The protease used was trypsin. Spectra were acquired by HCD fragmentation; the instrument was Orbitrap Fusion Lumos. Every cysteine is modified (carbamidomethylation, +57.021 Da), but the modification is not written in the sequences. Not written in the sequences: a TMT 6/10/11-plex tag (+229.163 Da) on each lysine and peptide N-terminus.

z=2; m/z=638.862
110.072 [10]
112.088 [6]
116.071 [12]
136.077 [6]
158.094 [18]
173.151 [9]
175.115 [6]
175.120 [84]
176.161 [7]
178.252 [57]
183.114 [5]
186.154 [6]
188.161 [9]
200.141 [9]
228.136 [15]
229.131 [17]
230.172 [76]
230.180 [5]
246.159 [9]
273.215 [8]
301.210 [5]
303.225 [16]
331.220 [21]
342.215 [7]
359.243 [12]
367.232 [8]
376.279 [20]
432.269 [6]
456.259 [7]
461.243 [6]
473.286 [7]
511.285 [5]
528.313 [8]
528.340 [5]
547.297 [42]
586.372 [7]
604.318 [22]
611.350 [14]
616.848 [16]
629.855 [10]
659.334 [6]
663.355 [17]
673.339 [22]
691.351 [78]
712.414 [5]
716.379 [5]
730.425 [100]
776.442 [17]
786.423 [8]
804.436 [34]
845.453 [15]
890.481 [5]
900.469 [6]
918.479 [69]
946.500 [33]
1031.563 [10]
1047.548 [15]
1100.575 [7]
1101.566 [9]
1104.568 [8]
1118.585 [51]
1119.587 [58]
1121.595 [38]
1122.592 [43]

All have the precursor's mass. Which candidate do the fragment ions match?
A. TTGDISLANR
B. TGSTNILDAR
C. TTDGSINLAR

Candidate C. b and y ions matched: 8 for A, 5 for B and 16 for C.

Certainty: 0.99
Annotated peaks: 175.120 y1, 246.159 y2, 359.243 y3, 473.286 y4, 586.372 y5, 730.425 y7, 845.453 y8, 946.500 y9, 331.220 b1, 432.269 b2, 547.297 b3, 604.318 b4, 691.351 b5, 804.436 b6, 918.479 b7, 1031.563 b8, 158.094 y1-NH3, 229.131 y2-NH3, 342.215 y3-NH3, 456.259 y4-NH3, 712.414 y7-H2O, 673.339 b5-H2O, 786.423 b6-H2O, 900.469 b7-H2O, 303.225 a1, 663.355 a5, 776.442 a6, 890.481 a7, 629.855 p-H2O++, 200.141 int(IN-CO), 228.136 int(IN), 112.088 Imm-R-NH3, 230.172 tag ion